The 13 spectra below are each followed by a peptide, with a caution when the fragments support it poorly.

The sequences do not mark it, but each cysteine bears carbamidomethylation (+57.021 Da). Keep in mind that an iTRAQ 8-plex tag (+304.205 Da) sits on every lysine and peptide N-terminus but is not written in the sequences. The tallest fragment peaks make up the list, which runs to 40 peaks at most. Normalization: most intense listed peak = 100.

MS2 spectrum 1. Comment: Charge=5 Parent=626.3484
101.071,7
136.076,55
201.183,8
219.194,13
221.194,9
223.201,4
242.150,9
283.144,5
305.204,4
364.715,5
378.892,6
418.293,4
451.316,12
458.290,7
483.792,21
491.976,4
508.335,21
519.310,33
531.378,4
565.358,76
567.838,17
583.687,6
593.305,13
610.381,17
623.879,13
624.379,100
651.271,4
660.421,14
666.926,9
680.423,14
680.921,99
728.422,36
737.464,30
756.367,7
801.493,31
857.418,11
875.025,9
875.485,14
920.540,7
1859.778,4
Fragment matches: b6^2 (624.379) | b7^2 (680.921) | y3 (565.358) | imm(Y) (136.076) | y4 (728.422) | b4^2 (519.310) | b9^2 (801.493) | b8^2 (737.464) | y2 (508.335) | b3^2 (483.792) | b5^2 (567.838) | y5 (875.485) | y1 (451.316) | int IQ (242.150) | b10^2 (875.025) | imm(Q) (101.071) | y4^2 (364.715)
Potential peptides:
  KNDAPIIIQFSSGGSQFYGGK with an M+1 precursor (75%)
  KNDAPIIIQFSSGGSQ[Deamidated]FYGGK (20%)
The extra dalton could be deamidation or an isotope peak.

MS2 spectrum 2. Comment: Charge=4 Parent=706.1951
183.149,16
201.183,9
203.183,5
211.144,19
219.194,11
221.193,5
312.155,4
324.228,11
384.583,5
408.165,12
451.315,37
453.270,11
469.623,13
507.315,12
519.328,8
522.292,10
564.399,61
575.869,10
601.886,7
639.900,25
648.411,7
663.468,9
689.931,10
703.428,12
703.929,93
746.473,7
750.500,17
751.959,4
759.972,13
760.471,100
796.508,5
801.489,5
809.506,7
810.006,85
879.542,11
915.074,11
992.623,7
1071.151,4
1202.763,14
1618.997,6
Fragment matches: b8^2 (760.471) | b7^2 (703.929) | b9^2 (810.006) | y2 (564.399) | y1 (451.315) | b6^2 (639.900) | int PL (211.144) | y4 (750.500) | int PL-CO (183.149) | y8 (1202.763) | b11^2 (915.074) | y5 (879.542) | int PLLE (453.270) | int PLL (324.228) | b5^2 (575.869) | y3 (663.468) | b4^2 (519.328) | y6 (992.623) | y8^2 (601.886) | b9 (1618.997) | b9-NH3^2 (801.489) | b8-NH3^2 (751.959)
Potential peptides:
  KVSNLQQLVPLLESVIK with an M+1 precursor (99%)
Mods: only the fixed ones; Molecular formula: C108[13C]21H226N31[15N]3O34; Theoretical neutral mass: 2819.7616 Da; Order not fixed by the main ion series: K1-N4, P10-L11

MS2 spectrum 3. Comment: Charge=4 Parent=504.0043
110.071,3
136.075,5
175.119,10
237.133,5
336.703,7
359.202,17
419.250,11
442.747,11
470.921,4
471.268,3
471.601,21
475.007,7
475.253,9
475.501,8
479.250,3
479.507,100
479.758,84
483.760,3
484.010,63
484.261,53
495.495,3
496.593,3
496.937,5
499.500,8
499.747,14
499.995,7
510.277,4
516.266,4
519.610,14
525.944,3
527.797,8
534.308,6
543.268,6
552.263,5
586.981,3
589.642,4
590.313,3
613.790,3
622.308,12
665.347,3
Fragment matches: parent-H3PO4^4 (479.507) | parent-H3PO4^4 13C (479.758) | y3 (359.202) | parent-NH3^4 (499.747) | y11-H3PO4^2 (622.308) | b5^2 (442.747) | b1 (419.250) | y1 (175.119) | b7^2 (527.797) | parent-H2O^4 (499.500) | b3^2 (336.703) | parent-NH3^4 13C (499.995) | imm(Y) (136.075) | b11^3 (552.263) | b10^3 13C (496.937) | y9-H3PO4^2 (516.266) | b10^3 (496.593)
Potential peptides:
  NPRPDLGYNRS[Phospho]PSR (98%)
Mods: phosphorylation on S11; Molecular formula: C75[13C]7H134N28[15N]O28P; Theoretical neutral mass: 2011.9896 Da; Order not fixed by the main ion series: P2-R3, P4-D5, L6-G7, Y8-R10, P12-S13

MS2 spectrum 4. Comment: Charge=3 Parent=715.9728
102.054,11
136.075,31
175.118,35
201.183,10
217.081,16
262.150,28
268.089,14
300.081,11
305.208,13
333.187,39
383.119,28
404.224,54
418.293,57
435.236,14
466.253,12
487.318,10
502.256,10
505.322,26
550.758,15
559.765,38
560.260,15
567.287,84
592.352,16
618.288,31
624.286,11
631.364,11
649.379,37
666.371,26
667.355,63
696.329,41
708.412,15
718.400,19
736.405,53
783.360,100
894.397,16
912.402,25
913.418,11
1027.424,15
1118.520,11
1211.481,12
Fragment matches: y7 (783.360) | y5 (567.287) | b1 (418.293) | y4 (404.224) | b5 (736.405) | y6 (696.329) | y3 (333.187) | b4 (649.379) | y1 (175.118) | imm(Y) (136.075) | y2 (262.150) | b2 (505.322) | y8 (912.402) | b5-H2O (718.400) | b3 (592.352) | int ES (217.081) | y8-H2O (894.397) | y9 (1027.424) | a5 (708.412) | cleaved tag (305.208) | y11-H3PO4 (1211.481) | imm(E) (102.054) | b4-H2O (631.364) | y8 13C (913.418) | b2-H2O (487.318)
Potential peptides:
  LSSGSTS[Phospho]DDESEYAASR (90%)
  LSSGST[Phospho]SDDESEYAASR (10%)
Too few site-determining ions to place the modification firmly.
Mods: phosphorylation on S7; Molecular formula: C76[13C]7H133N23[15N]O40P; Theoretical neutral mass: 2144.9054 Da; Order not fixed by the main ion series: T6-D8

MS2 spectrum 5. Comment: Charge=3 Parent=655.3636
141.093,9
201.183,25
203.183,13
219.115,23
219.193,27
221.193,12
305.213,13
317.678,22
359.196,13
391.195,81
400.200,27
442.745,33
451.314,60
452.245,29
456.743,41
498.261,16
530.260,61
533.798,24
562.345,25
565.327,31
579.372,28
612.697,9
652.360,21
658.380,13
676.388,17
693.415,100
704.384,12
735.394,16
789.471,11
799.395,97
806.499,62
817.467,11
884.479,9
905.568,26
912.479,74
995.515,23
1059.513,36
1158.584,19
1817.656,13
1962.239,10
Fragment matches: y3 (693.415) | b4 (799.395) | b5 (912.479) | y4 (806.499) | y1 (451.314) | b6 (1059.513) | b2 (565.327) | b1 (452.245) | y2 (579.372) | y5 (905.568) | y2-NH3 (562.345) | b6-CH4SO (995.515) | b3 (652.360) | b7 (1158.584) | y3-NH3 (676.388) | b4-CH4SO (735.394) | cleaved tag (305.213) | y4-NH3 (789.471) | a5 (884.479)
Potential peptides:
  M[Oxidation]ISM[Oxidation]IM[Oxidation]VLNQK (99%)
Mods: oxidation on M1, oxidation on M4 and oxidation on M6; Molecular formula: C70[13C]14H150N20[15N]2O24S3; Theoretical neutral mass: 1963.0766 Da; Order not fixed by the main ion series: none

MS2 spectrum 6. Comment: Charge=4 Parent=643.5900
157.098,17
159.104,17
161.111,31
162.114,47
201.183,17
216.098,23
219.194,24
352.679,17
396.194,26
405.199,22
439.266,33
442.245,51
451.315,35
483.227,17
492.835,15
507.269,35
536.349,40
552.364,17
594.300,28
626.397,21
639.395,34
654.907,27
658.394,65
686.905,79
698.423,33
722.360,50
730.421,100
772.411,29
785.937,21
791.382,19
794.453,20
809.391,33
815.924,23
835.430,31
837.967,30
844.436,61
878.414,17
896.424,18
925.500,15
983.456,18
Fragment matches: y8^2 (730.421) | y7^2 (686.905) | y6^2 (658.394) | b4 (722.360) | y4^2 (536.349) | y1 (451.315) | b2 (507.269) | y8-CH4SO^2 (698.423) | y6^3 (439.266) | b5 (809.391) | y10^2 (837.967) | b3 (594.300) | y7-CH4SO^2 (654.907) | int SQ (216.098) | y9-NH3^2 (785.937) | y6-CH4SO^2 (626.397) | y9^2 (794.453) | b5-H2O (791.382) | b6 (896.424) | b7 (983.456) | b6-H2O (878.414) | y3^2 (492.835)
Potential peptides:
  SDSQSSSQSGPM[Oxidation]STKK with an M+1 precursor (80%)
  SDSQSSSQSGP[Oxidation]MSTKK with an M+1 precursor (20%)
Too few site-determining ions to place the modification firmly.

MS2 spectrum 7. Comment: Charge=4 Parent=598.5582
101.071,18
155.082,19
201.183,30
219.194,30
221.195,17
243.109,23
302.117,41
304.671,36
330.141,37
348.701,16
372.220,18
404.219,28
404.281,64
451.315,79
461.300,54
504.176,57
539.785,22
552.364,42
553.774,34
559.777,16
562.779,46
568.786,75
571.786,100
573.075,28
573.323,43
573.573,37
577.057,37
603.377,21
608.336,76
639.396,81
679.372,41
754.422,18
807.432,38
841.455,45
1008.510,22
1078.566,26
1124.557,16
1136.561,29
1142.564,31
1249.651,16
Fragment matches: y8^2 (571.786) | y3 (639.396) | y1 (451.315) | b3 (608.336) | b1 (404.281) | int PGM[Oxidation]SD (504.176) | b2 (461.300) | y8-H2O^2 (562.779) | y5 (841.455) | y2 (552.364) | int PGM[Oxidation] (302.117) | b4 (679.372) | b5 (807.432) | int QSN (330.141) | y8 (1142.564) | b8 (1136.561) | y8-CH4SO (1078.566) | int NQ (243.109) | b7 (1008.510) | y8-CH4SO^2 (539.785) | int PG (155.082) | y4 (754.422) | imm(Q) (101.071) | y8-H2O (1124.557) | b9 (1249.651)
Potential peptides:
  VGM[Oxidation]AQSNQIPGM[Oxidation]SDSTK (85%)
  VGM[Oxidation]AQSNQIP[Oxidation]GMSDSTK (15%)
Too few site-determining ions to place the modification firmly.
Mods: oxidation on M3 and oxidation on M12; Molecular formula: C84[13C]14H167N27[15N]2O35S2; Theoretical neutral mass: 2390.2031 Da; Order not fixed by the main ion series: S6-N7, P10-M12

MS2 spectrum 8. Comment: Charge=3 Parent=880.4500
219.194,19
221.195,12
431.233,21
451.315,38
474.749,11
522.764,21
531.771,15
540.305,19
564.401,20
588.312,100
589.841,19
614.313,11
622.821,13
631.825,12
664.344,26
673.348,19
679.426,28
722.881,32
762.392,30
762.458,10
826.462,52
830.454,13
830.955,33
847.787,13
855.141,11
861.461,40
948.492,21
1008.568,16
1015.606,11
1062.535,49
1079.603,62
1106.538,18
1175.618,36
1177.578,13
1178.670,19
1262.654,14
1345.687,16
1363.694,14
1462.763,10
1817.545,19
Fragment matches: no assignments
Potential peptides: none found

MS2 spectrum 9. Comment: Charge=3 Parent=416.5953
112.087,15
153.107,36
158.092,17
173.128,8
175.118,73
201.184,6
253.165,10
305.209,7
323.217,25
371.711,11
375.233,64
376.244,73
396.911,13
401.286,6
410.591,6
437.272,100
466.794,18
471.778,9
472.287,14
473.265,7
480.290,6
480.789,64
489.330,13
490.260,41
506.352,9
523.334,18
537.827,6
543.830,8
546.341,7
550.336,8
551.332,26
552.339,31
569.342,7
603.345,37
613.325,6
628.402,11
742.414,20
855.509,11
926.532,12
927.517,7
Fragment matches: b5^2 (437.272) | y1 (175.118) | b1 (376.244) | y3 (375.233) | b6^2 (480.789) | y4 (490.260) | y5 (603.345) | b3^2 (323.217) | y6-NH3 (742.414) | y1-NH3 (158.092) | imm(R-NH3) (112.087) | b2 (489.330) | b3-NH3 (628.402) | y6-NH3^2 (371.711) | b6-H2O^2 (471.778) | cleaved tag (305.209) | parent-H2O^3 (410.591)
Potential peptides:
  ALRLDSIR (99%)
Mods: only the fixed ones; Molecular formula: C47[13C]7H98N17[15N]O15; Theoretical neutral mass: 1246.7664 Da; Order not fixed by the main ion series: none

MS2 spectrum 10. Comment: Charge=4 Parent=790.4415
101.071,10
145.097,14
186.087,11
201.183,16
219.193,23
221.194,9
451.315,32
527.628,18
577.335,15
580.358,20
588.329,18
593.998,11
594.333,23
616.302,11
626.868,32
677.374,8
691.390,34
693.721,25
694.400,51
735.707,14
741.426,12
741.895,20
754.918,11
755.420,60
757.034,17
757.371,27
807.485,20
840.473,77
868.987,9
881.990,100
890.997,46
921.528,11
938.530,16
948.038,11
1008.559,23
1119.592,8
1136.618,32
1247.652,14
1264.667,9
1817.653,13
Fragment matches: b11-H2O^2 (881.990) | b10^2 (840.473) | b8^2 (755.420) | y3 (694.400) | b11^2 (890.997) | b7^2 (691.390) | y8 (1136.618) | b6^2 (626.868) | y1 (451.315) | y6 (1008.559) | y4 (807.485) | y2 (580.358) | b12-H2O^2 (938.530) | b5^2 (577.335) | y9-NH3 (1247.652) | int QG (186.087) | y5 (921.528) | imm(Q) (101.071) | y9 (1264.667) | y3-NH3 (677.374) | y8-NH3 (1119.592)
Potential peptides:
  EKETGVEQAVTIQGASNLNEK with an M+1 precursor (98%)
Mods: only the fixed ones; Molecular formula: C114[13C]21H229N36[15N]3O46; Theoretical neutral mass: 3156.7394 Da; Order not fixed by the main ion series: E1-G5, A9-V10, G14-A15

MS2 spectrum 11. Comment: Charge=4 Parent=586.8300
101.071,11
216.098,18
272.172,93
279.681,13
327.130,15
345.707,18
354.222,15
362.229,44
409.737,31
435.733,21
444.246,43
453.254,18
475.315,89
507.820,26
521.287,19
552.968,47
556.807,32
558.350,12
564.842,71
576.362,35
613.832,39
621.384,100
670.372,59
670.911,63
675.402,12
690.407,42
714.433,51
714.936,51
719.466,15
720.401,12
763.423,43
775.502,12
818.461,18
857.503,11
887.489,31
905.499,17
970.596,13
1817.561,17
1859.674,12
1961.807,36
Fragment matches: y9-H3PO4^2 (621.384) | y2 (272.172) | b2 (475.315) | y8-H3PO4^2 (564.842) | y10-H3PO4^2 (670.911) | y9^2 (670.372) | y11-H3PO4^2 13C (714.936) | y11-H3PO4^2 (714.433) | b1 (362.229) | y11^2 (763.423) | b4 (690.407) | y8^2 (613.832) | b3 (576.362) | y7^2 (556.807) | b6-H2O (887.489) | y7-H3PO4^2 (507.820) | y6^2 (521.287) | int TN (216.098) | b5 (818.461) | b6 (905.499) | b3-H2O (558.350) | imm(Q) (101.071)
Potential peptides:
  GITNQSVLNAAVKS[Phospho]PR with an M+1 precursor (99%)
Mods: phosphorylation on S14; Molecular formula: C84[13C]14H172N29[15N]2O32P; Theoretical neutral mass: 2342.2933 Da; Order not fixed by the main ion series: A11-S14, P15-R16

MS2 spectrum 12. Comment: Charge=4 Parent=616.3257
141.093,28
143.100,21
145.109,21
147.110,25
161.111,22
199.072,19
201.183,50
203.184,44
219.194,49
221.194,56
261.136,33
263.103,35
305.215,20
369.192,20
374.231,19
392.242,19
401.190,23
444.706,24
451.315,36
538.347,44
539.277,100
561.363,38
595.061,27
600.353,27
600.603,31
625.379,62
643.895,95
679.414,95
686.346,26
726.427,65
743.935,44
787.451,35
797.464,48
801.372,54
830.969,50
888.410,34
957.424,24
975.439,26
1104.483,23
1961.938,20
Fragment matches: b2 (539.277) | y7^2 (643.895) | y8^2 (679.414) | y4 (726.427) | y3 (625.379) | b4 (801.372) | y11^2 (830.969) | y5 (797.464) | y2 (538.347) | y9^2 (743.935) | int AGK (561.363) | y1 (451.315) | int FD (263.103) | y10^2 (787.451) | b5 (888.410) | b3 (686.346) | b6 (975.439) | b6-H2O (957.424) | b7 (1104.483) | cleaved tag (305.215) | b1 (392.242)
Potential peptides:
  SM[Oxidation]FDSSEAGKATSSK with an M+1 precursor (99%)
Mods: oxidation on M2; Molecular formula: C83[13C]21H173N26[15N]3O36S; Theoretical neutral mass: 2460.2934 Da; Order not fixed by the main ion series: G9-K10

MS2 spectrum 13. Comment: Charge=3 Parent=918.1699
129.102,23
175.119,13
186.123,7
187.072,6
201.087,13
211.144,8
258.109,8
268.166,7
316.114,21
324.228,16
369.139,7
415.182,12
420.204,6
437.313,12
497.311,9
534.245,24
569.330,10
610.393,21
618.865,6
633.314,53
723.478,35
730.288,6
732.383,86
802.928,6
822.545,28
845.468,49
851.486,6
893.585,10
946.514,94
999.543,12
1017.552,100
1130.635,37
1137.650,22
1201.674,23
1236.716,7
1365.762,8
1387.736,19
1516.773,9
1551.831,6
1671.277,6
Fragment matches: no assignments
Potential peptides: no reliable match

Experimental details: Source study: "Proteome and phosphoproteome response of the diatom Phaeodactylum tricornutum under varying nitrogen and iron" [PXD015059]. Sample: Phaeodactylum tricornutum. Instrument of acquisition: LTQ Orbitrap Velos.